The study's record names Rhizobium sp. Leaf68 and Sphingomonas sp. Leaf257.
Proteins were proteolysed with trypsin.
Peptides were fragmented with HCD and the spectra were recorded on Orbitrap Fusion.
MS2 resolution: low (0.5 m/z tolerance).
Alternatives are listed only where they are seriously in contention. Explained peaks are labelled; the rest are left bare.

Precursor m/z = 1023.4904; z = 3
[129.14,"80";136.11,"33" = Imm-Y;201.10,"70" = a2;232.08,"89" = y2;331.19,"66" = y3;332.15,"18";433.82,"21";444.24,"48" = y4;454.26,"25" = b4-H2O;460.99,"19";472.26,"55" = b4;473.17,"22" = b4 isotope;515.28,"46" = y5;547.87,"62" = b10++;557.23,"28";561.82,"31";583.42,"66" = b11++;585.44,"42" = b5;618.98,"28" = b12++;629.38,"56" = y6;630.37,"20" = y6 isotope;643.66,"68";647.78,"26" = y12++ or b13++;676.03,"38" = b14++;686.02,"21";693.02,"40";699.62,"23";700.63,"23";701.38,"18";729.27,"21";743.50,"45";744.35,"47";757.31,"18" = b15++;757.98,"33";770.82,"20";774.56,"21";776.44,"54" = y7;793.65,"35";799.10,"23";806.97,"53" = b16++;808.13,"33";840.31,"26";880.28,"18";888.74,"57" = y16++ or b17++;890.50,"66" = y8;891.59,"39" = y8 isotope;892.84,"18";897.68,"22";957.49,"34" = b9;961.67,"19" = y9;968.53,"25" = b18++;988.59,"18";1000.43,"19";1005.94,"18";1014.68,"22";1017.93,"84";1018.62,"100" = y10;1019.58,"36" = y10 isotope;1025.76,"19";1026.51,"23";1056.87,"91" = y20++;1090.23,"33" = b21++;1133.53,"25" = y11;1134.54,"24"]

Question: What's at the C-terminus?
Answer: That is arginine (R).

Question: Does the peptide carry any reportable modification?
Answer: Yes. To be listed: carbamidomethylation on C18.

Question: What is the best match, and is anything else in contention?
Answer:
* DLKDISDAVHAAGGYVYC[Carbamidomethyl]DGANFNAIVGR 99%

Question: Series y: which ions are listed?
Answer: y2, y3, y4, y5, y6, y7, y8, y9, y10, y11 and y20.

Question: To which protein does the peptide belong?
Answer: glycine dehydrogenase (aminomethyl-transferring) (gcvPB, A0A7Y7UQV4, Sphingomonas sanguinis), residues 251 to 279; number of other genes with the same peptide: 2.

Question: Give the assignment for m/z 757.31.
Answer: The signal at m/z 757.31 is annotated b15++: the first 15 residues (DLKDISDAVHAAGGY), charge 2+.